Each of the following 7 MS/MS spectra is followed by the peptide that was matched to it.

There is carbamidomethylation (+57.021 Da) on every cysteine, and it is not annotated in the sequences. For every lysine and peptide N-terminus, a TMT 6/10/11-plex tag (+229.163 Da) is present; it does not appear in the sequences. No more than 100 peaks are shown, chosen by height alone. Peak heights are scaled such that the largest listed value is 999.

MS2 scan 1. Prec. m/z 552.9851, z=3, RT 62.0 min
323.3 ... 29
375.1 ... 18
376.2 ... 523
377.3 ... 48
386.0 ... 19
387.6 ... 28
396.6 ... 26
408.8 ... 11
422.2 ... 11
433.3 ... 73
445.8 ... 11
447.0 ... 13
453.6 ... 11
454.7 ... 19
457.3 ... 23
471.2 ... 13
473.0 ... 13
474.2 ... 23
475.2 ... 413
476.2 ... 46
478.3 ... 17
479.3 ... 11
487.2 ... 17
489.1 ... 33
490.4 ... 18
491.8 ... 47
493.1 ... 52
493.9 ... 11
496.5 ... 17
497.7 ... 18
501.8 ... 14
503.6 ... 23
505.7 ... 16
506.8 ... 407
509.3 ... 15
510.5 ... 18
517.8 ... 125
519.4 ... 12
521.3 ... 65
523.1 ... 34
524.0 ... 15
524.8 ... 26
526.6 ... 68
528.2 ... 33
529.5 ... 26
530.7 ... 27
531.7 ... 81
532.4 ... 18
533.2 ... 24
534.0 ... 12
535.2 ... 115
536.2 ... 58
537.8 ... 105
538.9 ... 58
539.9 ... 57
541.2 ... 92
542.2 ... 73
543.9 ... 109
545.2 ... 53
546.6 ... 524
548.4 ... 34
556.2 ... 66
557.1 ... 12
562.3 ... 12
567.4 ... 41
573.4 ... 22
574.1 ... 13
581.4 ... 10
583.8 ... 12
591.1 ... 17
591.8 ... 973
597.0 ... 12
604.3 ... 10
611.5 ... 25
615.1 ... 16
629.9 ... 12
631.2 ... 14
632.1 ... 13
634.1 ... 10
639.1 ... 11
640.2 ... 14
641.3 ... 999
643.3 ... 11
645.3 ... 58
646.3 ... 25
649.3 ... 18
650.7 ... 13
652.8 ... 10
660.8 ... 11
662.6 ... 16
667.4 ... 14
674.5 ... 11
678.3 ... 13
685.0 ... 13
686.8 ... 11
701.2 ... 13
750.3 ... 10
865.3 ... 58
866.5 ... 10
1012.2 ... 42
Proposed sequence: SSSTCLFVAVK
Estimated confidence: 0.99
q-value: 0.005
Interpreted peaks:
ion	m/z
y1	376.2
y1 isotope	377.3
b6++	433.3
y2	475.2
y2 isotope	476.2
b7++	506.8
y3-H2O	528.2
y7++	533.2
b8++	556.2
b9++	591.8
b10++	641.3
y4	645.3
y4 isotope	646.3
b6	865.3

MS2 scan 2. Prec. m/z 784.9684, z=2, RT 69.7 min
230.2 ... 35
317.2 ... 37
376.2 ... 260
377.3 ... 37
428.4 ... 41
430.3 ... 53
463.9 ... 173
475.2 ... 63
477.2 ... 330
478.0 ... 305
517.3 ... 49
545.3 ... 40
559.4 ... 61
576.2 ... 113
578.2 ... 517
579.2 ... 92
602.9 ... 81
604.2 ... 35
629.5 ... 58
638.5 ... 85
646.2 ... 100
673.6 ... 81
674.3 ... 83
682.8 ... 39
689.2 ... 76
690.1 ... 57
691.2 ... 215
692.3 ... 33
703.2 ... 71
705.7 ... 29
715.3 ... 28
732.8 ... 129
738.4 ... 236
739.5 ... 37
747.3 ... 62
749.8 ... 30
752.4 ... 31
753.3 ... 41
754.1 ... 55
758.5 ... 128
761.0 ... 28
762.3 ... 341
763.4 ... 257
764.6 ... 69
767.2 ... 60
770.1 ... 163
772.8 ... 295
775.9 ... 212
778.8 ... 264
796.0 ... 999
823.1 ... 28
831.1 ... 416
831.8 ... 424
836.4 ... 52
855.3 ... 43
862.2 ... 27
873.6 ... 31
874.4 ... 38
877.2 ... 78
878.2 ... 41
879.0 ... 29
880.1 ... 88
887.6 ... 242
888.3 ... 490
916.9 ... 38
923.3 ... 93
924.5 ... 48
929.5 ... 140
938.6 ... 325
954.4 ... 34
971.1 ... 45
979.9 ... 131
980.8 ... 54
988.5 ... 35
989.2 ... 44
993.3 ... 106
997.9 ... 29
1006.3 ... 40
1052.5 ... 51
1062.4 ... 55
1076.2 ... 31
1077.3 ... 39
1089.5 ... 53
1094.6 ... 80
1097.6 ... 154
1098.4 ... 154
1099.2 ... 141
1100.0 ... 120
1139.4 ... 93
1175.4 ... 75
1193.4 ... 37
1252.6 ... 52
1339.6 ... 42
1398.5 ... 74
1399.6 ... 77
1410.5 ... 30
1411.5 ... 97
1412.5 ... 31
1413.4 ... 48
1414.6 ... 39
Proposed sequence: SISESFLTVK
Estimated confidence: 0.90
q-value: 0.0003
Interpreted peaks:
ion	m/z
b1	317.2
y1	376.2
y1 isotope	377.3
b2	430.3
y2	475.2
b3	517.3
y3-NH3	559.4
y3	576.2
b4	646.2
b5-H2O	715.3
precursor-H2O++	775.9
y7	1052.5
b8	1094.6
y8	1139.4
y9	1252.6

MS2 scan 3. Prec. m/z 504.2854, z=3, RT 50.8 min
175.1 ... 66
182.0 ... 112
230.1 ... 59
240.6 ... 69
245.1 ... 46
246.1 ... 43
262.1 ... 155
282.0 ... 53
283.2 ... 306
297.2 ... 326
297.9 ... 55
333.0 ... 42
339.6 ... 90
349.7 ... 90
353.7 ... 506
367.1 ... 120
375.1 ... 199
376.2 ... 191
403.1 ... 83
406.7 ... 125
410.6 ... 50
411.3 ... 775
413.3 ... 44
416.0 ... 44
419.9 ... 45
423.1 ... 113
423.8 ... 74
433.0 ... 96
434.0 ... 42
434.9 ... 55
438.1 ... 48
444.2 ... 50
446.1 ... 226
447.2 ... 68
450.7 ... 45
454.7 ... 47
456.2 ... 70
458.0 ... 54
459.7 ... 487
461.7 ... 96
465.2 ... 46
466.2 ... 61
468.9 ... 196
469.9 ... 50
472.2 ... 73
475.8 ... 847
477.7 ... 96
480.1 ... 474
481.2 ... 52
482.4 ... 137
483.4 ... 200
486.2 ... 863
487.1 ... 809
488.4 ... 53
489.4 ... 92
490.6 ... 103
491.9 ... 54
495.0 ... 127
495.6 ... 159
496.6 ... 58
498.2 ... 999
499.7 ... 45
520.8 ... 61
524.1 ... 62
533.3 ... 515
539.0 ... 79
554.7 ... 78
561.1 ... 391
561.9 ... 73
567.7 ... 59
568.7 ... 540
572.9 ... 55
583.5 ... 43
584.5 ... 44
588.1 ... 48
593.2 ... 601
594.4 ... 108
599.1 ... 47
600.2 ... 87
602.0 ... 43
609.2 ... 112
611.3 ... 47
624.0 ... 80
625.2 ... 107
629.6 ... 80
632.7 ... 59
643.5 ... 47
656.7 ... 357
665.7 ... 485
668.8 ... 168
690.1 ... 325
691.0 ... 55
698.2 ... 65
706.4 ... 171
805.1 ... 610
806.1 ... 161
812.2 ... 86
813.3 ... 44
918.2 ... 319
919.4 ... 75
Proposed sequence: HLLLDEDALSR
Estimated confidence: 0.99
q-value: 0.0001
Interpreted peaks:
ion	m/z
b3++	297.2
b4++	353.7
b1	367.1
y3	375.1
y7++	403.1
b5++	411.3
y4	446.1
y4 isotope	447.2
y8++	459.7
b6++	475.8
b2	480.1
b2 isotope	481.2
precursor-H2O+++	498.2
b7++	533.3
y5	561.1
y5 isotope	561.9
b8++	568.7
b3	593.2
b9++	625.2
b10++	668.8
y6	690.1
y6 isotope	691.0
b4	706.4
y7	805.1
y7 isotope	806.1
y8	918.2

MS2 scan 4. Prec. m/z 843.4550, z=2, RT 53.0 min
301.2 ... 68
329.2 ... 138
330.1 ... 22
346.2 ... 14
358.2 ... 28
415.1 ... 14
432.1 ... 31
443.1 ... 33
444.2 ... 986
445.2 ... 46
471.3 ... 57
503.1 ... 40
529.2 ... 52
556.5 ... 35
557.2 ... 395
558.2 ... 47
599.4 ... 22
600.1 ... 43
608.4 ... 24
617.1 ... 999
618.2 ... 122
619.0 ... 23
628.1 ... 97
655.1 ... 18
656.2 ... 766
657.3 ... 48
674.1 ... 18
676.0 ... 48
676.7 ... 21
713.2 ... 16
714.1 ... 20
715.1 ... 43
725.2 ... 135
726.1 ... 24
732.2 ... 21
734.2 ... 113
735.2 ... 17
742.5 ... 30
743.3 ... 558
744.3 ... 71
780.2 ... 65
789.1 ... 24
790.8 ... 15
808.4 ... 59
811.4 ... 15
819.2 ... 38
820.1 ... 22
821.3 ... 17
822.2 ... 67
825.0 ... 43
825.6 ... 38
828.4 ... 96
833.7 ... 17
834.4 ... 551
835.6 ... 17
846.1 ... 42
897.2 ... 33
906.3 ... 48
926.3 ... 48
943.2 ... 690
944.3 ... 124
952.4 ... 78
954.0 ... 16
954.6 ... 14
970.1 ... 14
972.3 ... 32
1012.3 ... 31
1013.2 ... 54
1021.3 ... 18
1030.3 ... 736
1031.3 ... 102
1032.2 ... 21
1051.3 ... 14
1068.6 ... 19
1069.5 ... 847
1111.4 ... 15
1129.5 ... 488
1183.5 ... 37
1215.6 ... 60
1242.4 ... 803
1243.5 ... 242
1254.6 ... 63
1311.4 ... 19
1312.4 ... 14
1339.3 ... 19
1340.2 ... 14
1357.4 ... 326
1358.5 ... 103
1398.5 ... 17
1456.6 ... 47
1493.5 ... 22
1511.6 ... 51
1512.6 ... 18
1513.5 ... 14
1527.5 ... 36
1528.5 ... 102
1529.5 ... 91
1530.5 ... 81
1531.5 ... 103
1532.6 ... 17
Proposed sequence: VDIVSPGGDNAGSLR
Estimated confidence: 0.99
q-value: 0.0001
Interpreted peaks:
ion	m/z
a1	301.2
b1	329.2
y4	432.1
b2	444.2
b2 isotope	445.2
y5	503.1
a3	529.2
b3	557.2
b3 isotope	558.2
y6-NH3	600.1
y6	617.1
y6 isotope	618.2
a4	628.1
b4	656.2
b4 isotope	657.3
b5-H2O	725.2
b5-H2O isotope	726.1
y7	732.2
b5	743.3
b5 isotope	744.3
y9-H2O	828.4
precursor-H2O++	834.4
y9	846.1
b7	897.2
y10-NH3	926.3
y10	943.2
y10 isotope	944.3
y11-H2O	1012.3
y11-NH3	1013.2
y11	1030.3
y11 isotope	1031.3
b9	1069.5
y12	1129.5
b10	1183.5
y13	1242.4
y13 isotope	1243.5
b11	1254.6
y14	1357.4
y14 isotope	1358.5
b14-H2O	1493.5
b14	1511.6
b14 isotope	1512.6

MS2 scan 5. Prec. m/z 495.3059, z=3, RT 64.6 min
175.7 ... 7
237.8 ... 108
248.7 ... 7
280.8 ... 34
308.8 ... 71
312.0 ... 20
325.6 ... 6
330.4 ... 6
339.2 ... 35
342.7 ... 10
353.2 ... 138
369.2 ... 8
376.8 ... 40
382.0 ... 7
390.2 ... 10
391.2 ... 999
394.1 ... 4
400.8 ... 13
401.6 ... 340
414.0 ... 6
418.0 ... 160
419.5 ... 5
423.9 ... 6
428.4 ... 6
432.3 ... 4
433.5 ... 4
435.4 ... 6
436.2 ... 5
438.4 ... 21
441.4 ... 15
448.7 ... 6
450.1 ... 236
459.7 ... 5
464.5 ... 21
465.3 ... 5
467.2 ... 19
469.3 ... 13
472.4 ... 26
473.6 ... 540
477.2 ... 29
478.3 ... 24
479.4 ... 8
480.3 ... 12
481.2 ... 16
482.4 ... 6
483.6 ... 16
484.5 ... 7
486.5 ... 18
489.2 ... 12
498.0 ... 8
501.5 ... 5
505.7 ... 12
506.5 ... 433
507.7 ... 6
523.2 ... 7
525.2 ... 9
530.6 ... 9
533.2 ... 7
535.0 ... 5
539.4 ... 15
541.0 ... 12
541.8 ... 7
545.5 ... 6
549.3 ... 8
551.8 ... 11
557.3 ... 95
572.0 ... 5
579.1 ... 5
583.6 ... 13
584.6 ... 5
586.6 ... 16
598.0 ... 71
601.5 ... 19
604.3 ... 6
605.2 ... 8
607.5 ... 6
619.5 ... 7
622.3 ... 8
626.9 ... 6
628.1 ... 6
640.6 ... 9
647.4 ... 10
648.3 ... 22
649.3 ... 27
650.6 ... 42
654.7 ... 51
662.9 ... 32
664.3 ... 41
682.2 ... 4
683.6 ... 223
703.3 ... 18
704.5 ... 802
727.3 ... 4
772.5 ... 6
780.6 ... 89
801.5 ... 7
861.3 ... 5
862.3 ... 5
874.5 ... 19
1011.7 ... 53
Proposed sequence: VNNFPPLPK
Estimated confidence: 0.99
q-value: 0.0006
Interpreted peaks:
ion	m/z
y5++	391.2
b5++	401.6
b6++	450.1
y6++	464.5
y2	473.6
b7++	506.5
b3	557.3
y4	683.6
b4	704.5
y5	780.6
b7	1011.7

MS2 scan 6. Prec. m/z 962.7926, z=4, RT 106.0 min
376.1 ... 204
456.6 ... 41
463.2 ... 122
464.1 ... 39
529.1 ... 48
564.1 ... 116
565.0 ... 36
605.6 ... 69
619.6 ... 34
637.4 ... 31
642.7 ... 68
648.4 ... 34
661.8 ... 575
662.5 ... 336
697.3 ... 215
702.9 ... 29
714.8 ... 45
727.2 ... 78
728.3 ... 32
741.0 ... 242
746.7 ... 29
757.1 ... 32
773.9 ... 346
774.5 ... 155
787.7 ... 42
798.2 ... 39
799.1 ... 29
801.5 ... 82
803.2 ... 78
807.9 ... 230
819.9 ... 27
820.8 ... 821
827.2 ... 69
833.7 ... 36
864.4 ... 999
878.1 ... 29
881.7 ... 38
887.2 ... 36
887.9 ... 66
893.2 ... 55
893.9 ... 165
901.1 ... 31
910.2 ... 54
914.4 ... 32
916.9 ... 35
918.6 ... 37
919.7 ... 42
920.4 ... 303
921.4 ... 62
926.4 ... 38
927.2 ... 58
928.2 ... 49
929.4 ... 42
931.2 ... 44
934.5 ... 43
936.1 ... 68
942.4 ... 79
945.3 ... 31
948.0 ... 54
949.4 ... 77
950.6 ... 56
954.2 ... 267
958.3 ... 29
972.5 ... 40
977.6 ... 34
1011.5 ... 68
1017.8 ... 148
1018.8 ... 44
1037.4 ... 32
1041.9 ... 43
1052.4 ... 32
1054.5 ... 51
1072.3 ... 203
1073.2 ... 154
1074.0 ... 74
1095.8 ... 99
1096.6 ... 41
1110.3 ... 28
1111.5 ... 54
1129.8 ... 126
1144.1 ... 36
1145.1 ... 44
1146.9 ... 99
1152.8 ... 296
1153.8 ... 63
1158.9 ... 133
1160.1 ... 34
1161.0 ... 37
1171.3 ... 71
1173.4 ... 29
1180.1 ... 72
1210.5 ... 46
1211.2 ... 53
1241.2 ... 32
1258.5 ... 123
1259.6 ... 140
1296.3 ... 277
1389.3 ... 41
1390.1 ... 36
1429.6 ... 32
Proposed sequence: KVPEPEAIPPNILSYLVTGISVNCAYTSK
Estimated confidence: 0.99
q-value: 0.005
Interpreted peaks:
ion	m/z
y1	376.1
y2	463.2
y2 isotope	464.1
y3	564.1
y3 isotope	565.0
b8++	661.8
y4	727.2
y4 isotope	728.3
y5	798.2
y6	958.3
b14++	972.5
y7	1072.3
y7 isotope	1073.2
y9	1258.5

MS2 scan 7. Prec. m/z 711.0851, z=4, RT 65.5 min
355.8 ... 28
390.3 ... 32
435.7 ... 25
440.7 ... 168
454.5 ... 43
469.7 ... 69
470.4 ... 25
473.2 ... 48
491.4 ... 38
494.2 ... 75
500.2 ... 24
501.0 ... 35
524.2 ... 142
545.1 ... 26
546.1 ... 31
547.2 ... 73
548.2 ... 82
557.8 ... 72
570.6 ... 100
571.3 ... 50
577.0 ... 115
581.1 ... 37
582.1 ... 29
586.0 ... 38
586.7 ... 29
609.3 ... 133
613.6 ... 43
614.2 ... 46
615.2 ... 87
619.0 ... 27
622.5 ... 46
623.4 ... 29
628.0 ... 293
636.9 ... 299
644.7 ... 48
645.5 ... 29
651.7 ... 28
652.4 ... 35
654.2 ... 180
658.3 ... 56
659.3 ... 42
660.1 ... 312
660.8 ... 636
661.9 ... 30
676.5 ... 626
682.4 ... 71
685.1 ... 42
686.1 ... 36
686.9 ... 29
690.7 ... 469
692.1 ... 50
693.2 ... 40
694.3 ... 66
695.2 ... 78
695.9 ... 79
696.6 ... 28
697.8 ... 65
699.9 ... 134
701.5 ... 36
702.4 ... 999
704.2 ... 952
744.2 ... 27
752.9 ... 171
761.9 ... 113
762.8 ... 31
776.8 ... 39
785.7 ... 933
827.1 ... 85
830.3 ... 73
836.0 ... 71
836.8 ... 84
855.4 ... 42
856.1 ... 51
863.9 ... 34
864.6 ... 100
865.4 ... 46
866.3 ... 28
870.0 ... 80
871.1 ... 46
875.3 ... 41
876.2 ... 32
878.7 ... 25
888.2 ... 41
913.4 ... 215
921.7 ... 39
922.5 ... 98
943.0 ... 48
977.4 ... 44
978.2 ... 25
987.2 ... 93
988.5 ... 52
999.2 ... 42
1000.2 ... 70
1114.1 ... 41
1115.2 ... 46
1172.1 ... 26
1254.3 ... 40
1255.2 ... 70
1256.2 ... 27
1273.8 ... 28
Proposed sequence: TYSECEDGTYSPEISWHHGK
Estimated confidence: 0.99
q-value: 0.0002
Interpreted peaks:
ion	m/z
b2	494.2
y11+++	524.2
y3	570.6
y13+++	577.0
y14+++	615.2
b9++	636.9
y9++	660.8
y10++	704.2
b11-H2O++	752.9
b11++	761.9
y11++	785.7
y12-H2O++	827.1
y13++	864.6

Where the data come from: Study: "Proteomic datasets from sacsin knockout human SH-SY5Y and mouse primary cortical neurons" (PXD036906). Source species: Mus musculus. Peptides were produced with trypsin as the protease. Frag. method: CID. Low-resolution MS/MS; allow 0.5 m/z on fragment masses.